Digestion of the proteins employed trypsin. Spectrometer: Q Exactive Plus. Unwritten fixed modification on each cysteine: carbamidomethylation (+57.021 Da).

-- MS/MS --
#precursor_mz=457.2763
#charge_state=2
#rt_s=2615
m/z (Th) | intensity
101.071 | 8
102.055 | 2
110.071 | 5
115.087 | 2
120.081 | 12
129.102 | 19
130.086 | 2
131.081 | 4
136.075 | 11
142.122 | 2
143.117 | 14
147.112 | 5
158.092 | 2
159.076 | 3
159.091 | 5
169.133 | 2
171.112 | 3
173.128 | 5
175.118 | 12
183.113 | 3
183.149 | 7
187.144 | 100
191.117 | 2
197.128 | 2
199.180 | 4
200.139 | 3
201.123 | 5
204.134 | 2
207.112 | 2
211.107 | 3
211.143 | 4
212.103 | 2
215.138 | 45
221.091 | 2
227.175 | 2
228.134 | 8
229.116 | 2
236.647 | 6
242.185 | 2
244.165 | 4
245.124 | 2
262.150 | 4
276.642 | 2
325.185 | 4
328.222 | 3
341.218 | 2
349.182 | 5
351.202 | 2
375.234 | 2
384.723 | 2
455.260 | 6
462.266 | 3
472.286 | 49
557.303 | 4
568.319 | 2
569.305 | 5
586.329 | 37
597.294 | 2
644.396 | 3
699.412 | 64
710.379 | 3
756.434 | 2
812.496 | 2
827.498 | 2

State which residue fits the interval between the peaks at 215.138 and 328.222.
It works out to 113.084, which fits leucine or isoleucine (L/I) (residue mass 113.084).

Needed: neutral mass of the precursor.
912.538 Da, where the mass equals 2 times (m/z − 1.00728).

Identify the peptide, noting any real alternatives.
- TLLNPLSR (0.99)

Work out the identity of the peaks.
* 158.092 = y1-NH3
* 173.128 = int LS-CO
* 175.118 = y1
* 183.113 = int LS-H2O
* 183.149 = int PL-CO
* 187.144 = a2
* 197.128 = b2-H2O
* 199.180 = int LL-CO
* 201.123 = int LS
* 211.143 = int PL
* 212.103 = int NP
* 215.138 = b2
* 227.175 = int LL
* 228.134 = y4-NH3++
* 236.647 = y4++
* 245.124 = y2-NH3
* 262.150 = y2
* 325.185 = int LNP
* 328.222 = b3
* 341.218 = int LLN
* 375.234 = y3
* 455.260 = y4-NH3
* 472.286 = y4
* 568.319 = y5-H2O
* 569.305 = y5-NH3
* 586.329 = y5
* 699.412 = y6
* 812.496 = y7

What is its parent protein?
Uncharacterized protein (PHATRDRAFT_26173, B7FUC8), residues 682 to 689.